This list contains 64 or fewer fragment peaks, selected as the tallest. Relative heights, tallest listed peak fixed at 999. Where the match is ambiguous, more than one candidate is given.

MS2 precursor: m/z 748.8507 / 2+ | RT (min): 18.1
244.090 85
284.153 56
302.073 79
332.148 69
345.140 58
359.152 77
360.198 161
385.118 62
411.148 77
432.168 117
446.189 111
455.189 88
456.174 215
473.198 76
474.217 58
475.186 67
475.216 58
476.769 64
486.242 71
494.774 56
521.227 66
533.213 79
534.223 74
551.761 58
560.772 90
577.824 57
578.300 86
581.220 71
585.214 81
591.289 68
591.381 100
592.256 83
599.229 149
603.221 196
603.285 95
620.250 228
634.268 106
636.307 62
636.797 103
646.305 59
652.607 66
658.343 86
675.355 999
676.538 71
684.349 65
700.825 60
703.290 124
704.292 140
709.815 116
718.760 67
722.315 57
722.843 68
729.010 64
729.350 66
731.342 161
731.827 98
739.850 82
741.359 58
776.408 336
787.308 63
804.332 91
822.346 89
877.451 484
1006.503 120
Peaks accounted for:
m/z 360.20: y3 +NAR
m/z 578.30: y5 +FA
m/z 675.36: y6 +P
m/z 776.41: y7 +T
m/z 877.45: y8 +T
m/z 1006.50: y9 +E
m/z 560.77: y10^2 +N
m/z 620.25: b6
m/z 822.35: b8 +TT
m/z 551.76: y10-H2O^2
m/z 359.15: b4-H2O
m/z 473.20: b5-H2O
m/z 603.22: b6-NH3
m/z 703.29: b7-H2O
m/z 804.33: b8-H2O
m/z 592.26: a6
m/z 739.85: p-H2O^2
m/z 244.09: int NE
m/z 345.14: int TNE
m/z 432.17: int STNE
m/z 446.19: int TNET
Candidate sequences:
* STSTNETTPFANAR 99%
Mods: none; Formula: C61H97N19O25; Share of listed intensity explained: 52%; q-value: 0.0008; Protein: 17.5 kDa class I heat shock protein-like (LOC101513658, A0A1S2XNB4); Order not shown by the fragments: S1-T4, F10-A11, N12-R14

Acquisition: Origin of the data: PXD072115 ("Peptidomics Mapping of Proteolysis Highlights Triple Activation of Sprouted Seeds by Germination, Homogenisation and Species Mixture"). Mass spectrometer: timsTOF Pro.